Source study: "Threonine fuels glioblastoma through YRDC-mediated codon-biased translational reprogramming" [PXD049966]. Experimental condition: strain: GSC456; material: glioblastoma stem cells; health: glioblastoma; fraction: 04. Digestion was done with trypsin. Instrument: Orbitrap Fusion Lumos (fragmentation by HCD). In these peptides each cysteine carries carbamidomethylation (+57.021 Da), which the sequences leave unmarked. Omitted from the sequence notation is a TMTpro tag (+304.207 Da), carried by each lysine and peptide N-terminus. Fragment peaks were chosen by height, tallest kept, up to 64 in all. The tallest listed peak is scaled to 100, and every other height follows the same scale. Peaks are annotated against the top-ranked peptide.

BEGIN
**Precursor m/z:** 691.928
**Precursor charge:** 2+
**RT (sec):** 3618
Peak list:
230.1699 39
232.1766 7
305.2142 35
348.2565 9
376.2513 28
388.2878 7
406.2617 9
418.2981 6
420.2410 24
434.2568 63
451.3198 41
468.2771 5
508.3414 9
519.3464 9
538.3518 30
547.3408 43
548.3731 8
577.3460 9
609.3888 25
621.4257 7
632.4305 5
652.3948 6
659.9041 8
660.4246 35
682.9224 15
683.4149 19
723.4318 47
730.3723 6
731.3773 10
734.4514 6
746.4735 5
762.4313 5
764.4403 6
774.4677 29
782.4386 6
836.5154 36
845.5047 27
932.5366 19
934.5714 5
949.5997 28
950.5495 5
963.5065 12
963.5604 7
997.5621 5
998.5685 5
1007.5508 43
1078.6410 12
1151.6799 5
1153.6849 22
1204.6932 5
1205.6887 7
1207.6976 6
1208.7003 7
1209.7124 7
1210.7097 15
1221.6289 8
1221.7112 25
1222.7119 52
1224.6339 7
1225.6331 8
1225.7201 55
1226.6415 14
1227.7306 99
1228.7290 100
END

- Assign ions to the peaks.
  305.2142,tag ion
406.2617,a1
434.2568,b1
451.3198,y1
519.3464,a2
538.3518,y2
547.3408,b2
609.3888,y3
632.4305,a3
660.4246,b3
682.9224,precursor-H2O^2
683.4149,precursor-NH3^2
723.4318,y4
746.4735,a4
774.4677,b4
836.5154,y5
845.5047,b5
932.5366,b6
949.5997,y6

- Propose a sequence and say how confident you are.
  EIINASK
Certainty: 99%

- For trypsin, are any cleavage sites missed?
  Zero.

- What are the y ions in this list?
  y1, y2, y3, y4, y5 and y6.

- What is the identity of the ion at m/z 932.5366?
  The peak at m/z 932.5366 is b6: the first 6 residues (EIINAS), charge 1+.

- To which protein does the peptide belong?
  DNA-directed RNA polymerase III subunit RPC1 (POLR3A, O14802), residues 1072 to 1078.